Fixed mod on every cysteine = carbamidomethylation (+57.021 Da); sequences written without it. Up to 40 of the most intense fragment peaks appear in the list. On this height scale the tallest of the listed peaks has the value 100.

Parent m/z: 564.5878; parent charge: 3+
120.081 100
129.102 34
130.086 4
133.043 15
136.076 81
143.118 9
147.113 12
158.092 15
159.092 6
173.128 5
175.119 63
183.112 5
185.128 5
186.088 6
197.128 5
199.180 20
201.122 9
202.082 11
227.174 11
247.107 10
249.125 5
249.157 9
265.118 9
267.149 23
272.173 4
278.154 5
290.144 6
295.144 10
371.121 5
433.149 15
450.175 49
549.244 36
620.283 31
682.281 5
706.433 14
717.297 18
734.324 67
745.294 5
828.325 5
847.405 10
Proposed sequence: FFNSGEYINAVCDR
Estimated confidence: very high
Other possibilities: none in contention
Theoretical neutral mass: 1690.7410 Da
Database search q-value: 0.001
Peak assignments:
120.081 100 imm. F
129.102 34 unassigned
130.086 4 unassigned
133.043 15 imm. C(cam)
136.076 81 imm. Y
143.118 9 unassigned
147.113 12 unassigned
158.092 15 y1-17
159.092 6 unassigned
173.128 5 unassigned
175.119 63 y1
183.112 5 unassigned
185.128 5 unassigned
186.088 6 internal NA
197.128 5 unassigned
199.180 20 unassigned
201.122 9 unassigned
202.082 11 internal NS
227.174 11 unassigned
247.107 10 unassigned
249.125 5 unassigned
249.157 9 unassigned
265.118 9 unassigned
267.149 23 a2
272.173 4 unassigned
278.154 5 unassigned
290.144 6 y2
295.144 10 b2
371.121 5 unassigned
433.149 15 y3-17
450.175 49 y3
549.244 36 y4
620.283 31 y5
682.281 5 b6
706.433 14 unassigned
717.297 18 y6-17
734.324 67 y6
745.294 5 unassigned
828.325 5 b7-17
847.405 10 y7

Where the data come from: The specimen is from Dreissena polymorpha. Digestion: trypsin. The instrument used was Q Exactive HF.